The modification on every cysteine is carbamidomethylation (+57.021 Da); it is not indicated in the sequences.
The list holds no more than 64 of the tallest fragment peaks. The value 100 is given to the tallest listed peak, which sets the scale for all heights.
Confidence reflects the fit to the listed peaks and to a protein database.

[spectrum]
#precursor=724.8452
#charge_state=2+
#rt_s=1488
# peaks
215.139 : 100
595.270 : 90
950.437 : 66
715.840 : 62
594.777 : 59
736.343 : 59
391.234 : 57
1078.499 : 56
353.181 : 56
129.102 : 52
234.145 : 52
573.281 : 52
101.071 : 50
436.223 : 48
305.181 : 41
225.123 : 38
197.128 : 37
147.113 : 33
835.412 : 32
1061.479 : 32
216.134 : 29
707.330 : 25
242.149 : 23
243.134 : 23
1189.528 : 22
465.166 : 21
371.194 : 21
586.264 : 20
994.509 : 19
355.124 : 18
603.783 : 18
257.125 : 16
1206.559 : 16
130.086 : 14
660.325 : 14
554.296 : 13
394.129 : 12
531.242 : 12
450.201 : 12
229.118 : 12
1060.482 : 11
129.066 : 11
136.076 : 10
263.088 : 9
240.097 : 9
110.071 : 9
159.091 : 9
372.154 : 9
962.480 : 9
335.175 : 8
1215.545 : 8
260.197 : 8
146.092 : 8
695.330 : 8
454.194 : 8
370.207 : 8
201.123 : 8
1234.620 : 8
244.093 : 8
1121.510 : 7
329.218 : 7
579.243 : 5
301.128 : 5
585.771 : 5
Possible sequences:
  ELQQDVYHMASK, very high, 99%
Molecular formula: C62H97N17O21S | Monoisotopic mass: 1447.6766 Da | Error: -0.5 ppm | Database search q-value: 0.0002 | Protein match: ATP-dependent 6-phosphofructokinase (PSYICH_LOCUS2601, A0A9P0CLU4) | Residues: 618-629 | Residues the ladder does not order: none
Peaks accounted for: immonium Q at 101.071, immonium H at 110.071, y1-H2O at 129.102, y1-NH3 at 130.086, immonium Y at 136.076, y1 at 147.113, a2 at 215.139, y2-H2O at 216.134, b2-H2O at 225.123, y2 at 234.145, internal LQ at 242.149, b2 at 243.134, internal QD at 244.093, internal QQ at 257.125, internal YH at 301.128, y3 at 305.181, b3-H2O at 353.181, internal LQQ at 370.207, b3 at 371.194, internal QQD at 372.154, y4 at 436.223, y9-NH3++ at 531.242, y5 at 573.281, y10-H2O++ at 594.777, y10-NH3++ at 595.270, y10++ at 603.783, y11++ at 660.325, b6-H2O at 695.330, prec-H2O++ at 715.840, y6 at 736.343, y7 at 835.412, y8 at 950.437, y9-H2O at 1060.482, y9-NH3 at 1061.479, y9 at 1078.499, y10-NH3 at 1189.528, y10 at 1206.559, b10 at 1215.545

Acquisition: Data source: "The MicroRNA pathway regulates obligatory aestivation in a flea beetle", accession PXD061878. Species sampled: Psylliodes chrysocephalus. The study asks whether the microRNA pathway regulates obligatory summer dormancy (aestivation) in the cabbage stem flea beetle. Female adults fed dsRNA against Dicer-1 and Drosha, or control dsRNA against GFP, were sampled before aestivation (5 days) and during aestivation (15 days), with controls also at 30 days. Whole-body proteomes were compared by label-free quantification. The sample: material: whole body, adult females (pool of 4). The digesting enzyme was trypsin. How were the spectra acquired? On Q Exactive, using HCD.